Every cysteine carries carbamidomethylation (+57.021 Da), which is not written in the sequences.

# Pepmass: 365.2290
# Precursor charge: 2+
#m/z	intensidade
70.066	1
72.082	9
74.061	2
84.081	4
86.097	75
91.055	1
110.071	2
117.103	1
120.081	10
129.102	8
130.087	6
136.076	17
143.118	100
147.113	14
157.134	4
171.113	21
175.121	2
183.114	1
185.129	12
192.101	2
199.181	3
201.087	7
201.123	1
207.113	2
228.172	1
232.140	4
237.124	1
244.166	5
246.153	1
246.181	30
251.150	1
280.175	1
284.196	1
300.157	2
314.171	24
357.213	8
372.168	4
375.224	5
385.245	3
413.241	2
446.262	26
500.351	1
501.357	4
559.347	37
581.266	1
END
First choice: GIIAEVK, probability 0.60 or GLLAEVK, probability 0.35
The I/L forms fit the peaks equally well.
Neutral mass: 728.443 Da
Explained peaks, taking the likeliest candidate:
147.113 → y1
246.181 → y2
375.224 → y3
446.262 → y4
559.347 → y5
280.175 → y5 2+
171.113 → b2
284.196 → b3
129.102 → y1-H2O
130.087 → y1-NH3
228.172 → y2-H2O
357.213 → y3-H2O
143.118 → a2
157.134 → IA-CO internal
185.129 → IA internal
201.087 → AE internal
300.157 → AEV internal
314.171 → IAE internal
413.241 → IAEV internal
72.082 → imm(V)
84.081 → imm(K-NH3)
86.097 → imm(L/I)

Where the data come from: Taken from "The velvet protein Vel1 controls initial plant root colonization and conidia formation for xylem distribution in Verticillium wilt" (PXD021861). Source species: Verticillium dahliae JR2. Sample details: strain: JR2; material: mycelium; medium: potato dextrose medium; time: 72 h growth; extract: GFP-Trap affinity pull-down. Proteins were proteolysed with trypsin. Acquisition instrument: Q Exactive HF. Peaks come from MaxQuant's processed lists, in which most multiply charged fragments are given as 1+.